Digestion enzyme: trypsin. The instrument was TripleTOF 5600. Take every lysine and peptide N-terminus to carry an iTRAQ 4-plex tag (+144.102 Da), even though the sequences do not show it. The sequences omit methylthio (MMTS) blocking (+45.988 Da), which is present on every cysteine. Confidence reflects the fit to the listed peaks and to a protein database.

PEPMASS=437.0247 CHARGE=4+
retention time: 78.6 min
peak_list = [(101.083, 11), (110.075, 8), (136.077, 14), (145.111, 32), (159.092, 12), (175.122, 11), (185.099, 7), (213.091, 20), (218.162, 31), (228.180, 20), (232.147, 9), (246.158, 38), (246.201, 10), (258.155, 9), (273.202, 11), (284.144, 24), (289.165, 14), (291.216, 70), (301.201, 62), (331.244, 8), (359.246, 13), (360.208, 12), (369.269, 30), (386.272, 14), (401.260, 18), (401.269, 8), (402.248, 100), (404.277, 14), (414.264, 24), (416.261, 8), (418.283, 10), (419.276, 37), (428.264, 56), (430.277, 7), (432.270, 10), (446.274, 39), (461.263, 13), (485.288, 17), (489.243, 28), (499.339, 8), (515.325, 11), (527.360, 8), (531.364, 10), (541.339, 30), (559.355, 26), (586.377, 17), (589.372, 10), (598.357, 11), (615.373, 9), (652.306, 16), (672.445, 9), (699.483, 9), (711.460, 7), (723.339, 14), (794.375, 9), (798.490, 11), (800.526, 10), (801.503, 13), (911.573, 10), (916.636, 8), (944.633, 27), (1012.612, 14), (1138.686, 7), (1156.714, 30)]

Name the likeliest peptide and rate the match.
TLSIIKPDAVQK
Confidence: 99%

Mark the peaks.
cleaved tag: 145.111
a1+: 218.162
b1+: 246.158
y1+: 291.216
a2+: 331.244
b2+: 359.246
y2-NH3+: 402.248
a3+: 418.283
y2+: 419.276
b3-H2O+: 428.264
b3+: 446.274
internal KPD: 485.288
a4+: 531.364
b4-H2O+: 541.339
b4+: 559.355
y4+: 589.372
b5+: 672.445
b6+: 944.633
b8-H2O+: 1138.686
b8+: 1156.714